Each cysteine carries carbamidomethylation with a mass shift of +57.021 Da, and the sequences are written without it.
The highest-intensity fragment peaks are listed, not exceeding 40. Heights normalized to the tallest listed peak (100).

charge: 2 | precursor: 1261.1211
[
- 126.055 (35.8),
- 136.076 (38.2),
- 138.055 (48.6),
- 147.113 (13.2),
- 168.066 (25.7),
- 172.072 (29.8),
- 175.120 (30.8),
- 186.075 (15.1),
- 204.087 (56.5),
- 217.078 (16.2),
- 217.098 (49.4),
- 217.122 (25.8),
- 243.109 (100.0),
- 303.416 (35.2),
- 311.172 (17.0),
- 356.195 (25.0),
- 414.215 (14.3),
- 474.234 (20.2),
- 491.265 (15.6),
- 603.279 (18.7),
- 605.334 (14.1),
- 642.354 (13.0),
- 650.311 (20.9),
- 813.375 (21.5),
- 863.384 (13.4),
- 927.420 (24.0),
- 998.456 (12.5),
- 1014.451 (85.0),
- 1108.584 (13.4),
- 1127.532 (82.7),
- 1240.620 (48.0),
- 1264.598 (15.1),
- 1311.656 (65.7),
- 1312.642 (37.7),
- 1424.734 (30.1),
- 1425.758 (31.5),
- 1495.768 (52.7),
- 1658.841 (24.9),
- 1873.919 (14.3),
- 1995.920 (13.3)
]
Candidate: GNALYENTYALAILSNYGTN[HexNAc]R (prob. 0.80); or GNALYENTYALAILSNYGT[HexNAc]NR (prob. 0.10)
Organism: Mus musculus
Marked peaks (top candidate):
m/z 136.076: Y immonium
m/z 172.072: b2
m/z 175.120: y1
m/z 243.109: b3
m/z 356.195: b4
m/z 474.234: y2-H2O
m/z 650.311: y4
m/z 813.375: y5
m/z 863.384: b8
m/z 927.420: y6
m/z 1014.451: y7
m/z 1127.532: y8
m/z 1240.620: y9
m/z 1264.598: b12-NH3
m/z 1311.656: y10
m/z 1424.734: y11
m/z 1495.768: y12
m/z 1658.841: y13
m/z 1873.919: y15

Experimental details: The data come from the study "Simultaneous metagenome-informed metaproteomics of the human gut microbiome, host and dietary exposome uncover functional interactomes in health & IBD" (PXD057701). Species listed for the study: Homo sapiens and Mus musculus. Digestion protease: trypsin. Frag. method: HCD.